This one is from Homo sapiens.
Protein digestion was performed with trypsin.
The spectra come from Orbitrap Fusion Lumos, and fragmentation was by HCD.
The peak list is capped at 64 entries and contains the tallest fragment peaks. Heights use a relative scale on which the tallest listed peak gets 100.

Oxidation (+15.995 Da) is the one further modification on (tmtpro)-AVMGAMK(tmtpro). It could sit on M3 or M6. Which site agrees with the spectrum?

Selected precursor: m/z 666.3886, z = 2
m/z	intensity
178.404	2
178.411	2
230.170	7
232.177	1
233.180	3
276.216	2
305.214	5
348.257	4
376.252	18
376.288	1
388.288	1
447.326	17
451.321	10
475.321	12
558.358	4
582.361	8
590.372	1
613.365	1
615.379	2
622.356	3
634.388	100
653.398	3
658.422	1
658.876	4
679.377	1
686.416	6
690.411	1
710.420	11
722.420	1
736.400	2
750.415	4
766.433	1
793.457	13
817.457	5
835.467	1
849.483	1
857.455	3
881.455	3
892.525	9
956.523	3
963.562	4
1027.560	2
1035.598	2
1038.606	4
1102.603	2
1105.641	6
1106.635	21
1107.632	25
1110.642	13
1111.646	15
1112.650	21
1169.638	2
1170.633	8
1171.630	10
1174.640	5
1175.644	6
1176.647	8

Assigned site M3: (tmtpro)-AVM(ox)GAMK(tmtpro). The site that agrees with y2 at 582.361, y4 at 710.420 and b5 at 750.415 is M3 and not M6.

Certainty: confident
Interpreted peaks: {"whole tag": 305.214, "a1": 348.257, "b1": 376.252, "a2": 447.326, "y1": 451.321, "b2": 475.321, "b3-CH4SO": 558.358, "y2": 582.361, "b4-CH4SO": 615.379, "b3": 622.356, "p-CH4SO++": 634.388, "y3": 653.398, "b4": 679.377, "b5-CH4SO": 686.416, "y4": 710.420, "a5": 722.420, "b5": 750.415, "y5-CH4SO": 793.457, "b6-CH4SO": 817.457, "y5": 857.455, "b6": 881.455, "y6-CH4SO": 892.525, "y6": 956.523}